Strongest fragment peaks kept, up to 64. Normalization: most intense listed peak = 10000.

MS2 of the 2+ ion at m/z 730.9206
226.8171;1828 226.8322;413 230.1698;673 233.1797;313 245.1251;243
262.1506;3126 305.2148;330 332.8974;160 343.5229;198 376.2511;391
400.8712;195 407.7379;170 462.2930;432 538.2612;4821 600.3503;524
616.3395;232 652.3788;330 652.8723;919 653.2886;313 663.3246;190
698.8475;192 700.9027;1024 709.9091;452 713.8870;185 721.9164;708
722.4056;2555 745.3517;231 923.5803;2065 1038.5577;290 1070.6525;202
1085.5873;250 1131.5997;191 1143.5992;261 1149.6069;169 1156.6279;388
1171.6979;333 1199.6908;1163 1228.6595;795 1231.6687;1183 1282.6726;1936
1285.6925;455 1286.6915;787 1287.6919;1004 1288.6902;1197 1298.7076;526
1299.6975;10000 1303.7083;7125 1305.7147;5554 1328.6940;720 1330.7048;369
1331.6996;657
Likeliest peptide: (tmtpro)-AK(tmtpro)DFESR
Conf.: confident, 98%
Other candidates: none
Formula: C52[13C]14H107N13[15N]4O19
Calculated mass: 1459.8280 Da
Intensity explained: 29%
Bonds covered: 5 of 6
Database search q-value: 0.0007
Protein match: Ribonuclease Y 1 (rny1, Q6MNQ3)
Location: 59-65
Taxon: Bdellovibrio bacteriovorus
Stretches of unproven order: S6-R7
Interpreted peaks:
226.8171;1828[none] 226.8322;413[none] 230.1698;673[none] 233.1797;313[none] 245.1251;243[y2-NH3]
262.1506;3126[y2] 305.2148;330[tag ion] 332.8974;160[none] 343.5229;198[none] 376.2511;391[b1]
400.8712;195[none] 407.7379;170[none] 462.2930;432[none] 538.2612;4821[y4] 600.3503;524[b5(2+)]
616.3395;232[none] 652.3788;330[none] 652.8723;919[none] 653.2886;313[y5] 663.3246;190[none]
698.8475;192[none] 700.9027;1024[none] 709.9091;452[none] 713.8870;185[none] 721.9164;708[parent-H2O(2+)]
722.4056;2555[parent-NH3(2+)] 745.3517;231[none] 923.5803;2065[b3] 1038.5577;290[none] 1070.6525;202[b4]
1085.5873;250[y6] 1131.5997;191[none] 1143.5992;261[none] 1149.6069;169[none] 1156.6279;388[none]
1171.6979;333[a5] 1199.6908;1163[b5] 1228.6595;795[none] 1231.6687;1183[none] 1282.6726;1936[none]
1285.6925;455[none] 1286.6915;787[none] 1287.6919;1004[none] 1288.6902;1197[none] 1298.7076;526[none]
1299.6975;10000[none] 1303.7083;7125[none] 1305.7147;5554[none] 1328.6940;720[none] 1330.7048;369[none]
1331.6996;657[none]

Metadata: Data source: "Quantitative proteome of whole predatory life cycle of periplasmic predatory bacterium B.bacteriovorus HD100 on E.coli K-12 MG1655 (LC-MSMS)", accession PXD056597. The specimen is from Bdellovibrio bacteriovorus HD100. Sample conditions: strain: HD100 and K-12 MG1655; material: cell pellet; genotype: wild type; medium: Ca/HEPES buffer. Protease: trypsin. The measurements were made on Orbitrap Fusion Lumos.